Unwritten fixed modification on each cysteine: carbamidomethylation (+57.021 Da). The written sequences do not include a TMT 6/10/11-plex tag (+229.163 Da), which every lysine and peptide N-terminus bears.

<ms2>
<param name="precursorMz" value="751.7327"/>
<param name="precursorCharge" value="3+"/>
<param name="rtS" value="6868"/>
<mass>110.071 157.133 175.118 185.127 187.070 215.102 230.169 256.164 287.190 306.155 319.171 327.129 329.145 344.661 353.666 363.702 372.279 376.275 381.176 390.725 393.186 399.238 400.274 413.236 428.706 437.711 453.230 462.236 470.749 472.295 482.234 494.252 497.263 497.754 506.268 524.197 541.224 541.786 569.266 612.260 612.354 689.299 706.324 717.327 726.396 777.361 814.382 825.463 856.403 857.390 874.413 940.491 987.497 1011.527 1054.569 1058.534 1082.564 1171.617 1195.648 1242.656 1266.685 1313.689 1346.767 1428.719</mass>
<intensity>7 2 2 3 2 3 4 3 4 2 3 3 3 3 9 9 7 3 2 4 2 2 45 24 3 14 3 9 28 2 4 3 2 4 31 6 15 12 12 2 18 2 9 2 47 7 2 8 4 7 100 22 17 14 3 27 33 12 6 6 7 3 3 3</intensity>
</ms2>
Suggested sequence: GIPDNVDAALALPAHSYSGR - near certain, 99%
Modifications: only the fixed ones
Molecular formula: C96[13C]4H158N27[15N]O31
Bond coverage: 17 of 19
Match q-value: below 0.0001
Source protein: SMB domain-containing protein (VTN, A0ABI8A335)
Residues: 240-259
Organism: Felis catus
Observed mass: 2252.176 Da
Identified fragments: y8 (874.413) | b5 (726.396) | b2 (400.274) | b9 (1082.564) | y10 (1058.534) | b7 (940.491) | b4 (612.354) | y9 (987.497) | internal-PDNVD (541.224) | b8 (1011.527) | y8++ (437.711) | y5 (569.266) | y11 (1171.617) | y6++ (353.666) | y6 (706.324) | b6 (825.463) | a2 (372.279) | y8-NH3 (857.390) | immonium H (110.071) | b11 (1266.685) | y7 (777.361) | y12 (1242.656) | b10 (1195.648) | y8-H2O (856.403) | tag ion (230.169) | b1 (287.190) | y4 (482.234) | internal-PDN (327.129) | internal-AAL (256.164) | internal-AL (185.127) | y14 (1428.719) | y6-H2O++ (344.661) | internal-VD (215.102) | y3 (319.171) | y13 (1313.689) | y9++ (494.252) | internal-DNV (329.145) | y8-H2O++ (428.706) | a9 (1054.569) | internal-AL-CO (157.133) | y1 (175.118) | internal-PAH (306.155) | internal-PAHS (393.186) | internal-DA (187.070) | y6-NH3 (689.299) | internal-PDNVDA (612.260)

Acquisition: Taxonomy: Felis catus. Experimental condition: material: kidney cortex. Proteins were proteolysed with trypsin. Spectrometer: Orbitrap Fusion Lumos.